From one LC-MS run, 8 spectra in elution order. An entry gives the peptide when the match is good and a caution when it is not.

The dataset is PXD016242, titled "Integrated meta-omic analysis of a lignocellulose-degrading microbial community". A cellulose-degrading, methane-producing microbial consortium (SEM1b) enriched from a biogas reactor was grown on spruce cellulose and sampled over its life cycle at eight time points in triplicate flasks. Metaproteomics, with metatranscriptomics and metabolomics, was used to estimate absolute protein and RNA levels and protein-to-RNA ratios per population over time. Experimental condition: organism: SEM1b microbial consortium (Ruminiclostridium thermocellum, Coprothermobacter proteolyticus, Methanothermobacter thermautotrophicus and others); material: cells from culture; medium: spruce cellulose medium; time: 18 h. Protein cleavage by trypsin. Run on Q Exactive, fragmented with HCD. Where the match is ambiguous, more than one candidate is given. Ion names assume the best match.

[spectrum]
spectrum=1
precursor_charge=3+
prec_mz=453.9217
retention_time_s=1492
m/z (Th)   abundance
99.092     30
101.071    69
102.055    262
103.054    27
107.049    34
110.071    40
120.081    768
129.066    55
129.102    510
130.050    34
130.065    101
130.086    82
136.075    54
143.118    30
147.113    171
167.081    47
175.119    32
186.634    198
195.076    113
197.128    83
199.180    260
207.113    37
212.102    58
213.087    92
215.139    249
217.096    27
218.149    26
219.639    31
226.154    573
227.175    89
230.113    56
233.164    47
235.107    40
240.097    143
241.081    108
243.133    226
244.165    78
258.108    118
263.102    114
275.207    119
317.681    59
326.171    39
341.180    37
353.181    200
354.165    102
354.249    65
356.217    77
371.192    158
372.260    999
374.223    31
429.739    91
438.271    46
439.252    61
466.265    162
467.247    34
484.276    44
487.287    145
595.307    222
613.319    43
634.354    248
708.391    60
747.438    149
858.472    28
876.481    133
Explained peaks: no ion series assigned
Proposed peptide: not identified
Observed mass: 1358.743 Da

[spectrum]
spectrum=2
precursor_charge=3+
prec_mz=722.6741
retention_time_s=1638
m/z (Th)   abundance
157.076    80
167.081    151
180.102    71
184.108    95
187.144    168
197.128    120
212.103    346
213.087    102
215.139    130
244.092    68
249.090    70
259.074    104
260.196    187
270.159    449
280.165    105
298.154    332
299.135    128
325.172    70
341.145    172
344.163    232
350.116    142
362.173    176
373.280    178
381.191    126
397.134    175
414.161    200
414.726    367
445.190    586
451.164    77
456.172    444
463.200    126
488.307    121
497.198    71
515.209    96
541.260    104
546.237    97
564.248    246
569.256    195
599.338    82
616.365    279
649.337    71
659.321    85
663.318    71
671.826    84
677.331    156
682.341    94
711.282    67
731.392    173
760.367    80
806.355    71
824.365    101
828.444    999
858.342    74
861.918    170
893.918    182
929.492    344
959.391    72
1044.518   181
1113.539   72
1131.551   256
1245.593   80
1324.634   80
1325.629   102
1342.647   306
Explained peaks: [(260.196, "y2"), (373.280, "y3"), (187.144, "y3++"), (488.307, "y4"), (616.365, "y5"), (731.392, "y6"), (828.444, "y7"), (414.726, "y7++"), (929.492, "y8"), (1044.518, "y9"), (1131.551, "y10"), (1245.593, "y11"), (1342.647, "y12"), (671.826, "y12++"), (215.139, "b2"), (564.248, "b4"), (677.331, "b5"), (824.365, "b6"), (599.338, "y5-NH3"), (1113.539, "y10-H2O"), (1324.634, "y12-H2O"), (1325.629, "y12-NH3"), (663.318, "y12-NH3++"), (197.128, "b2-H2O"), (546.237, "b4-H2O"), (659.321, "b5-H2O"), (760.367, "b6-CH4SO"), (806.355, "b6-H2O"), (649.337, "a5"), (184.108, "internal-PN-CO"), (212.103, "internal-PN"), (213.087, "internal-PD"), (244.092, "internal-DQ"), (299.135, "internal-PNS"), (341.145, "internal-PDQ"), (350.116, "internal-MW(diox)"), (414.161, "internal-PNSD"), (451.164, "internal-TMW(diox)"), (456.172, "internal-PDQD"), (463.200, "internal-MW(diox)I"), (515.209, "internal-PNSDT"), (569.256, "internal-PDQDL"), (682.341, "internal-PDQDLL")]
Proposed peptide: LTMW(diox)IM(ox)PNSDTPDQDLLK
Confidence in the match: 0.65
Also possible: LTM(diox)WIM(ox)PNSDTPDQDLLK [0.25]
Taxon: Acetivibrio thermocellus; Observed mass: 2165.000 Da

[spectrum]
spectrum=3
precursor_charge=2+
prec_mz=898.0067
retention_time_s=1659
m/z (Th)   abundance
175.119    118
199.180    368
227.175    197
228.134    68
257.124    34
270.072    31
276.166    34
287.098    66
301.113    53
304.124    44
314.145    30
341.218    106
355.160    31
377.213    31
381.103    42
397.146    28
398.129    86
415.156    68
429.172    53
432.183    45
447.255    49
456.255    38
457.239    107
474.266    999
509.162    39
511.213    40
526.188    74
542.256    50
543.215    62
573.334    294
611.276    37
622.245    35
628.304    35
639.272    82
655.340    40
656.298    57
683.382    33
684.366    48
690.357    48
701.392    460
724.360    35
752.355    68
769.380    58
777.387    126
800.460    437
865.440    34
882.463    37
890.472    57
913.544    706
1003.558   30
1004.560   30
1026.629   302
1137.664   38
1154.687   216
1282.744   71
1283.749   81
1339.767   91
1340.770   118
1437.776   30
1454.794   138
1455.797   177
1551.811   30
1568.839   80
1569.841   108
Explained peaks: [(175.119, "y1"), (276.166, "y2"), (377.213, "y3"), (474.266, "y4"), (573.334, "y5"), (701.392, "y6"), (800.460, "y7"), (913.544, "y8"), (1026.629, "y9"), (1154.687, "y10"), (1282.744, "y11"), (1339.767, "y12"), (1454.794, "y13"), (1568.839, "y14"), (227.175, "b2"), (341.218, "b3"), (769.380, "b7"), (882.463, "b8"), (456.255, "y4-H2O"), (457.239, "y4-NH3"), (683.382, "y6-H2O"), (684.366, "y6-NH3"), (1137.664, "y10-NH3"), (1437.776, "y13-NH3"), (1551.811, "y14-NH3"), (752.355, "b7-NH3"), (865.440, "b8-NH3"), (199.180, "a2"), (228.134, "internal-IN"), (257.124, "internal-QQ"), (287.098, "internal-NN(deam)G"), (301.113, "internal-N(deam)GQ"), (314.145, "internal-GQQ"), (415.156, "internal-NN(deam)GQ"), (429.172, "internal-N(deam)GQQ"), (1283.749, "y11 isotope"), (1340.770, "y12 isotope"), (1455.797, "y13 isotope"), (1569.841, "y14 isotope")]
Proposed peptide: LINN(deam)GQQILVQVPTTR
Confidence in the match: 0.98
Cleavages seen: 14 of 15; Taxon: Methanothermobacter thermautotrophicus; Observed mass: 1793.999 Da

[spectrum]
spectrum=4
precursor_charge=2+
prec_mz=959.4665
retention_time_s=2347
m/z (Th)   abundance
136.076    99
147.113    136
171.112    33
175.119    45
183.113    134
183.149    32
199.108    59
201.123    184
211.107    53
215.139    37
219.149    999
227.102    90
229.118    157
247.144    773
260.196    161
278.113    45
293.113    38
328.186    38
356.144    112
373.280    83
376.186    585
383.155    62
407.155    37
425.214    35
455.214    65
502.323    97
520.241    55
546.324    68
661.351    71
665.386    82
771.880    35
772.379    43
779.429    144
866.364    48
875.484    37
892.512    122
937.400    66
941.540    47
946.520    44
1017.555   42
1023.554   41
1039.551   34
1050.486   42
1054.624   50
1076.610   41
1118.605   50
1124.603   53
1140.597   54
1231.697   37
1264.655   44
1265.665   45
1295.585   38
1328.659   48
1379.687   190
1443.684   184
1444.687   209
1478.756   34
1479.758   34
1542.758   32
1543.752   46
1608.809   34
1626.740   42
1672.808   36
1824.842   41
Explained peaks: [(147.113, "y1"), (260.196, "y2"), (373.280, "y3"), (502.323, "y4"), (665.386, "y5"), (779.429, "y6"), (892.512, "y7"), (1023.554, "y8"), (1124.603, "y9"), (1328.659, "y11"), (1443.684, "y12"), (1542.758, "y13"), (771.880, "y13++"), (247.144, "b2"), (376.186, "b3"), (875.484, "y7-NH3"), (1264.655, "y11-CH4SO"), (1379.687, "y12-CH4SO"), (1478.756, "y13-CH4SO"), (219.149, "a2"), (201.123, "internal-VE-CO"), (211.107, "internal-VE-H2O"), (229.118, "internal-VE"), (278.113, "internal-NY"), (293.113, "internal-YE"), (328.186, "internal-VEV"), (407.155, "internal-NYE"), (520.241, "internal-LNYE"), (136.076, "imm Y"), (772.379, "y13++ isotope"), (1265.665, "y11-CH4SO isotope"), (1444.687, "y12 isotope"), (1479.758, "y13-CH4SO isotope"), (1543.752, "y13 isotope")]
Proposed peptide: FVEVN(deam)GM(ox)TMLNYEILK
Confidence in the match: 0.85
Also possible: FVEVN(deam)GMTM(ox)LNYEILK [0.10]
Cleavages seen: 13 of 15; Taxon: Acetivibrio thermocellus; Observed mass: 1916.918 Da

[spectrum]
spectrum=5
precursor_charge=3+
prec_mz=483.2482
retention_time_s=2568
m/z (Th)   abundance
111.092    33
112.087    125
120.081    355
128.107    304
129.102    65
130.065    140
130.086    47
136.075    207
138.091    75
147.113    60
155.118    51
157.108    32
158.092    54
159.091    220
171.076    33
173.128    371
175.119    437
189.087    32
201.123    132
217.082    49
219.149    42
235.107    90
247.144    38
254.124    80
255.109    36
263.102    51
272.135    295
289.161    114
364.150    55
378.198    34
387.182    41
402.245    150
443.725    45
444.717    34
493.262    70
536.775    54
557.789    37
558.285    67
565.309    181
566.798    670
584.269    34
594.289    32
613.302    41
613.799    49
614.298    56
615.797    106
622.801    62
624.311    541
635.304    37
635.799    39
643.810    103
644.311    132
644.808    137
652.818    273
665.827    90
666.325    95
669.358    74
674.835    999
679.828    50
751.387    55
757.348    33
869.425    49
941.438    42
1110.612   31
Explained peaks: [(175.119, "y1"), (289.161, "y2"), (402.245, "y3"), (565.309, "y4"), (751.387, "y5"), (1110.612, "y8"), (624.311, "y9++"), (674.835, "y10++"), (201.123, "b2"), (584.269, "b5"), (157.108, "y1-H2O"), (158.092, "y1-NH3"), (272.135, "y2-NH3"), (615.797, "y9-NH3++"), (665.827, "y10-H2O++"), (666.325, "y10-NH3++"), (173.128, "a2"), (219.149, "internal-FV-CO"), (247.144, "internal-FV"), (112.087, "imm R-NH3"), (120.081, "imm F"), (136.075, "imm Y"), (159.091, "imm W")]
Proposed peptide: VTDFVIWYLNR with a sodium ion in place of a proton (+21.982 Da); the site is not settled
Confidence in the match: 0.90
Taxon: Coprothermobacter proteolyticus; Observed mass: 1446.723 Da

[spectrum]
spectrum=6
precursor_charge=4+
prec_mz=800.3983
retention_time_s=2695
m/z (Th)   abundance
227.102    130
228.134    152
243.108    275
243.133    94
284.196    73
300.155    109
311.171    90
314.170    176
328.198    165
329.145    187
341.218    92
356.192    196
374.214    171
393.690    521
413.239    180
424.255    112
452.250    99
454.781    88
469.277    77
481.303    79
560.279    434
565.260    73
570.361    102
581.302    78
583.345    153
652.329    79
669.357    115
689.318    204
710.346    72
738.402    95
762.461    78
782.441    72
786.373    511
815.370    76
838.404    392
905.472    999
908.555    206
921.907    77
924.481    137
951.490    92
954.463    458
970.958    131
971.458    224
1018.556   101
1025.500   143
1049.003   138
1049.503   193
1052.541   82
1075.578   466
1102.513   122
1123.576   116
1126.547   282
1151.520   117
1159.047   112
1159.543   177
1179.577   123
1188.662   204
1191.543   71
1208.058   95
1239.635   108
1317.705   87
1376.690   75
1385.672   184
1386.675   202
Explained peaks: [(374.214, "y4"), (560.279, "y6"), (689.318, "y7"), (786.373, "y8"), (393.690, "y8++"), (954.463, "y10"), (1025.500, "y11"), (1126.547, "y12"), (1239.635, "y13"), (1376.690, "y14"), (970.958, "y19++"), (1049.003, "y21++"), (1159.047, "y23++"), (243.108, "b3"), (356.192, "b4"), (469.277, "b5"), (669.357, "b7"), (782.441, "b8"), (452.250, "b5-NH3"), (652.329, "b7-NH3"), (328.198, "a4"), (314.170, "internal-LAE"), (329.145, "internal-EGAA"), (341.218, "internal-NIL"), (413.239, "internal-AEIV"), (971.458, "y19++ isotope"), (1049.503, "y21++ isotope"), (1159.543, "y23++ isotope")]
Proposed peptide: GANILAEIVGYGVTNDAYHITAPAPEGEGAAR isolated at M+1
Confidence in the match: 0.50
Also possible: GANILAEIVGYGVTN(deam)DAYHITAPAPEGEGAAR [0.25]
Observed mass: 3197.564 Da (M+1 peak)

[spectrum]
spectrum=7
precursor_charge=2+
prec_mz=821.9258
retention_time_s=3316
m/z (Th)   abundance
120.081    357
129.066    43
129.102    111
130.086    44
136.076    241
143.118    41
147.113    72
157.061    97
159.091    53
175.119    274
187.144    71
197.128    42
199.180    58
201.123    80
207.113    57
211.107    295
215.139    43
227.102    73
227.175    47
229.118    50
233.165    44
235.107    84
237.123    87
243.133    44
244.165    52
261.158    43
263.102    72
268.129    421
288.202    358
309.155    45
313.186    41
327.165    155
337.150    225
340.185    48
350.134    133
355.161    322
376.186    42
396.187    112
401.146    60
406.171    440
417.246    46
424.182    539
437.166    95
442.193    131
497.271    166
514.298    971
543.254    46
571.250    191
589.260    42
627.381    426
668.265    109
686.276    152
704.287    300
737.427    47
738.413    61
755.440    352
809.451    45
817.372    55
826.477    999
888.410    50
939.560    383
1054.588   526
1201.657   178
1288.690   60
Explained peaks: [(175.119, "y1"), (288.202, "y2"), (417.246, "y3"), (514.298, "y4"), (627.381, "y5"), (755.440, "y6"), (826.477, "y7"), (939.560, "y8"), (1054.588, "y9"), (1201.657, "y10"), (1288.690, "y11"), (211.107, "b2"), (268.129, "b3"), (355.161, "b4"), (442.193, "b5"), (589.260, "b6"), (704.287, "b7"), (817.372, "b8"), (888.410, "b9"), (497.271, "y4-NH3"), (737.427, "y6-H2O"), (738.413, "y6-NH3"), (809.451, "y7-NH3"), (337.150, "b4-H2O"), (424.182, "b5-H2O"), (571.250, "b6-H2O"), (686.276, "b7-H2O"), (327.165, "a4"), (201.123, "internal-DI-CO"), (207.113, "internal-SF-CO"), (215.139, "internal-EL-CO"), (227.102, "internal-PE"), (229.118, "internal-DI"), (235.107, "internal-SF"), (243.133, "internal-EL"), (263.102, "internal-FD"), (313.186, "internal-IAQ"), (340.185, "internal-LPE"), (350.134, "internal-SFD"), (376.186, "internal-FDI"), (437.166, "internal-SSFD"), (120.081, "imm F")]
Proposed peptide: LN(-nh3)GSSFDIAQLPELR
Confidence in the match: 0.75
Observed mass: 1641.837 Da

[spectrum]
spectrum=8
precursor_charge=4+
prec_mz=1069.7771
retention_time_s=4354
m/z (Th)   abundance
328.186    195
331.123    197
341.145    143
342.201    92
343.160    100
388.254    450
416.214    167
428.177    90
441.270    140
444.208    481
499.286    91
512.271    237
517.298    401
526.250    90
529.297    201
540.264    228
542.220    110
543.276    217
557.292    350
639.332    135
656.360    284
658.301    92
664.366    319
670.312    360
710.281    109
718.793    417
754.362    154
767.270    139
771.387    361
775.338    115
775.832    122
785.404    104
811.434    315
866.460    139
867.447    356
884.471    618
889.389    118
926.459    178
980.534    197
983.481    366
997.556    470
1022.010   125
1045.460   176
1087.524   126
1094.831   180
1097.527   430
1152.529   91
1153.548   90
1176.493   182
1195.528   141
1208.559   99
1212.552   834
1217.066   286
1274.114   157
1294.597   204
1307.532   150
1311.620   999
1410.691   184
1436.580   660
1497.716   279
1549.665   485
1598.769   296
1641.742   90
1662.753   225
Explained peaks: [(388.254, "y3"), (517.298, "y4"), (664.366, "y5"), (811.434, "y6"), (926.459, "y7"), (983.481, "y8"), (1097.527, "y9"), (1212.552, "y10"), (1311.620, "y11"), (1410.691, "y12"), (1497.716, "y13"), (1598.769, "y14"), (444.208, "b4"), (557.292, "b5"), (656.360, "b6"), (771.387, "b7"), (884.471, "b8"), (997.556, "b9"), (499.286, "y4-H2O"), (1195.528, "y10-NH3"), (1294.597, "y11-NH3"), (540.264, "b5-NH3"), (639.332, "b6-NH3"), (754.362, "b7-NH3"), (866.460, "b8-H2O"), (867.447, "b8-NH3"), (980.534, "b9-NH3"), (416.214, "a4"), (529.297, "a5"), (328.186, "internal-LVD"), (331.123, "internal-TDN"), (341.145, "internal-PQD"), (342.201, "internal-DII"), (343.160, "internal-DNL"), (428.177, "internal-PQDS"), (441.270, "internal-LVDI"), (542.220, "internal-PQDSN"), (670.312, "internal-PQDSNK")]
Proposed peptide: ITDNLVDIIPQDSNKPYDMM(ox)EIITSVVDNGDFFEIQK isolated at M+3
Confidence in the match: 0.40
Also possible: ITDNLVDIIPQDSNKPYDM(ox)MEIITSVVDNGDFFEIQK isolated at M+3 [0.40]; ITDNLVDIIPQDSN(deam)KPYDMM(ox)EIITSVVDNGDFFEIQK isolated at M+2 [0.10]
Taxon: Acetivibrio thermocellus; Observed mass: 4275.079 Da (M+3 peak)